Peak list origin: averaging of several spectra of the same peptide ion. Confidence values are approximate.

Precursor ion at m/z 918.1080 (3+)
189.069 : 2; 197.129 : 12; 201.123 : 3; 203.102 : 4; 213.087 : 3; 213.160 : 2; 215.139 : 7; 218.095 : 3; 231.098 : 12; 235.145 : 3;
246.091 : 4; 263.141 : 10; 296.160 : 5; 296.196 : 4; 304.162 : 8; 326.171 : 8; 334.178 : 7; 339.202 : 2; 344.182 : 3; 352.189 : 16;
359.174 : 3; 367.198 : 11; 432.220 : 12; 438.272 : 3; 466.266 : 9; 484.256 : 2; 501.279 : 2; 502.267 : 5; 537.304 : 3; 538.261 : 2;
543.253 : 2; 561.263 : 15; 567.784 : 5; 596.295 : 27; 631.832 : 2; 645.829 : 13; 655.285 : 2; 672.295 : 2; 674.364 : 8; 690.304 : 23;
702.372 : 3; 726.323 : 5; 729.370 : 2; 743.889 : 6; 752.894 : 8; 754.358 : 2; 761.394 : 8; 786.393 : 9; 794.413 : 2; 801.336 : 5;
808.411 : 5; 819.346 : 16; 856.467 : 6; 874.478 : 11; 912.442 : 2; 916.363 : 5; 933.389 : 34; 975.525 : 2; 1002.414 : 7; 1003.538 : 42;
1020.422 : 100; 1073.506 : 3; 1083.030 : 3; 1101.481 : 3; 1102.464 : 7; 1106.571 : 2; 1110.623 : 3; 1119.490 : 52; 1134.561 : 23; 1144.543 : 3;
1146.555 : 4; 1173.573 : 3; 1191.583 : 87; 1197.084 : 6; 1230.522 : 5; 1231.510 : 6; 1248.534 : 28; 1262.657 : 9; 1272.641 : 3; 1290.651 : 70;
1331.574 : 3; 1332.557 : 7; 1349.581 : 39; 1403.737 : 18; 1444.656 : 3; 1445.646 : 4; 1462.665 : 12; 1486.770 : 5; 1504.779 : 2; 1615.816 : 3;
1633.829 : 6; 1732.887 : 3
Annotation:
  304.162 y2 +ER
  432.220 y3 +Q
  561.263 y4 +E
  690.304 y5 +E
  819.346 y6 +E
  933.389 y7 +N
  1020.422 y8 +S
  1119.490 y9 +V
  1248.534 y10 +E
  1349.581 y11 +T
  1462.665 y12 +L
  296.160 b3 +Q(-17.03)LA
  367.198 b4 +A
  466.266 b5 +V
  537.304 b6 +A
  674.364 b7 +H
  761.394 b8 +S
  874.478 b9 +L
  502.267 b10²⁺ +E
  1134.561 b11 +M
  567.784 b11²⁺
  1191.583 b12 +G
  596.295 b12²⁺
  1290.651 b13 +V
  645.829 b13²⁺
  1403.737 b14 +L
  702.372 b14²⁺
  1504.779 b15 +T
  752.894 b15²⁺
  1633.829 b16 +E
  1732.887 b17 +V
  543.253 y4-H2O
  672.295 y5-H2O
  801.336 y6-H2O
  916.363 y7-NH3
  1002.414 y8-H2O
  1101.481 y9-H2O
  1102.464 y9-NH3
  1230.522 y10-H2O
  1231.510 y10-NH3
  1331.574 y11-H2O
  1332.557 y11-NH3
  1444.656 y12-H2O
  1445.646 y12-NH3
  856.467 b9-H2O
  1173.573 b12-H2O
  1272.641 b13-H2O
  1486.770 b15-H2O
  743.889 b15-H2O²⁺
  1615.816 b16-H2O
  808.411 b16-H2O²⁺
  197.129 a2
  339.202 a4
  438.272 a5
  1106.571 a11
  1262.657 a13
  189.069 MG internal
  201.123 SL internal
  203.102 TE-CO internal
  213.087 TE-H2O internal
  213.160 VL internal
  215.139 LT internal
  231.098 TE internal
  326.171 LTE-H2O internal
  344.182 LTE internal
Proposed peptide: Q(-17.03)LAAVAHSLEMGVLTEVSNEEEQER
Probability correct: 0.99
Mods: cyclisation to pyroglutamate on Q1
Matched intensity: 85%
Organism: Escherichia coli
Order not fixed by the main ion series: Q1-A3, E24-R25

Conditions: This sample is of Escherichia coli origin. How were the ions fragmented? By HCD.